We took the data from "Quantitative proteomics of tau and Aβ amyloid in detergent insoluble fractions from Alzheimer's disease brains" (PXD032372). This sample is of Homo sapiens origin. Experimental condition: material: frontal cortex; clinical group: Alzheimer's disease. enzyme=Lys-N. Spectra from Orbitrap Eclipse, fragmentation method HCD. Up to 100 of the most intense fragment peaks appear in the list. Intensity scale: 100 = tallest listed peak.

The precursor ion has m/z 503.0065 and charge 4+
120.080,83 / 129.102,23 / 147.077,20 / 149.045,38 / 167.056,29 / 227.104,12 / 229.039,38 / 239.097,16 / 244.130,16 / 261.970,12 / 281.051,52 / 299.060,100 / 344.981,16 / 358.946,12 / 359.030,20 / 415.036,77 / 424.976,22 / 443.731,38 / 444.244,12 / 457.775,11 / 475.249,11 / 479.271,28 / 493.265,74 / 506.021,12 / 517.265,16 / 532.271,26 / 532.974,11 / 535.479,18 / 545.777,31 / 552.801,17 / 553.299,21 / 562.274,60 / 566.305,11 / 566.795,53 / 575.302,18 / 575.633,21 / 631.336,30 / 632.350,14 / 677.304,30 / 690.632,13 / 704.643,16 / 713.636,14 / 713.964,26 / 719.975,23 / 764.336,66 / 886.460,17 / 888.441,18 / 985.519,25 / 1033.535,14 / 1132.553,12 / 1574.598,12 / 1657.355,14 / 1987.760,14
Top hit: KGDGMRGLAVFISDIRNC(cam), probability 90%
Molecular formula: C84H141N27O26S2; Precursor error: -0.7 ppm; Share of listed intensity explained: 31%; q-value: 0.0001; Observed mass: 2007.997 Da; Order not shown by the fragments: K1-A9, I15-C18
Ion assignments: {"imm. F": 120.080, "b9++": 443.731, "b10++": 493.265, "y4+": 562.274, "b11++": 566.795, "y5+": 677.304, "y6+": 764.336, "b9+": 886.460, "b10+": 985.519}